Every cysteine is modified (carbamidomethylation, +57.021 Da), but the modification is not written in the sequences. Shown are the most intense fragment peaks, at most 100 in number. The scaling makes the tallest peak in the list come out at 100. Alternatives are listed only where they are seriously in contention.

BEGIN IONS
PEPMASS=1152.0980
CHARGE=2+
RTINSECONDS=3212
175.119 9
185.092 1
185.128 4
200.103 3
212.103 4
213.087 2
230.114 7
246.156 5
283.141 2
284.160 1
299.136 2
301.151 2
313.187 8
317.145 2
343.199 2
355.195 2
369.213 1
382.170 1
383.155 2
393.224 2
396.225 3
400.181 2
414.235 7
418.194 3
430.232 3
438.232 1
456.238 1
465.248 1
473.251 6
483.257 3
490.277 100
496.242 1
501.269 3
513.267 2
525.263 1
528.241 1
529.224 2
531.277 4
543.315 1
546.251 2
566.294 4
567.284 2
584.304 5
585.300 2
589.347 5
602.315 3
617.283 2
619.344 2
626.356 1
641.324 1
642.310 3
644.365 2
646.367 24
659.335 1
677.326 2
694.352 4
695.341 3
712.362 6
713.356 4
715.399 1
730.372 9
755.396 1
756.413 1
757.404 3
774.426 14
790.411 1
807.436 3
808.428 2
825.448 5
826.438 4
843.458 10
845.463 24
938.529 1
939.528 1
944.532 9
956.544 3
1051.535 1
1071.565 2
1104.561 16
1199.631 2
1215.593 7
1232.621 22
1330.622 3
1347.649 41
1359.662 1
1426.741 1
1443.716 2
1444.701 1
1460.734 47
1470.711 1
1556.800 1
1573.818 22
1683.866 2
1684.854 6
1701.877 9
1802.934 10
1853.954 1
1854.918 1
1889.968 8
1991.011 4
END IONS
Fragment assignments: 175.119 -> y1 +R | 246.156 -> y2 +A | 393.224 -> y3 +F | 490.277 -> y4 +P | 589.347 -> y5 +V | 646.367 -> y6 +G | 774.426 -> y7 +Q | 845.463 -> y8 +A | 944.532 -> y9 +V | 1104.561 -> y10 +C | 1232.621 -> y11 +Q | 1347.649 -> y12 +D | 1460.734 -> y13 +I | 1573.818 -> y14 +I | 1701.877 -> y15 +Q | 1802.934 -> y16 +T | 1889.968 -> y17 +S | 1991.011 -> y18 +T | 185.128 -> b2 +LA | 313.187 -> b3 +Q | 414.235 -> b4 +T | 501.269 -> b5 +S | 602.315 -> b6 +T | 730.372 -> b7 +Q | 843.458 -> b8 +I | 956.544 -> b9 +I | 1071.565 -> b10 +D | 1199.631 -> b11 +Q | 1359.662 -> b12 +C | 473.251 -> y4-NH3 | 757.404 -> y7-NH3 | 1215.593 -> y11-NH3 | 1330.622 -> y12-NH3 | 1443.716 -> y13-NH3 | 1556.800 -> y14-NH3 | 1683.866 -> y15-H2O | 1684.854 -> y15-NH3 | 396.225 -> b4-H2O | 483.257 -> b5-H2O | 584.304 -> b6-H2O | 712.362 -> b7-H2O | 825.448 -> b8-H2O | 826.438 -> b8-NH3 | 938.529 -> b9-H2O | 200.103 -> internal AQ | 212.103 -> internal QT-H2O | 230.114 -> internal QT | 283.141 -> internal AQT-H2O | 299.136 -> internal QTS-H2O | 301.151 -> internal AQT | 317.145 -> internal QTS | 343.199 -> internal TQI | 418.194 -> internal QTST | 430.232 -> internal STQI | 939.528 -> b9-H2O isotope
ID: LAQTSTQIIDQCVAQGVPFAR [99%]
Theoretical neutral mass: 2302.1740 Da
Matched intensity: 86%
Cleavages seen: 19 of 20
Protein: succinate dehydrogenase (sdhA, Q0RE27)
Organism: Frankia alni
Measured neutral mass: 2302.181 Da
Order not shown by the fragments: L1-A2

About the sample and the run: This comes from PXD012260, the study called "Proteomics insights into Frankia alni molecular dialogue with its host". Biological source: Frankia alni ACN14a. Recorded for this sample: strain: ACN14a. The sample was digested using trypsin. Instrument for these spectra: Q Exactive.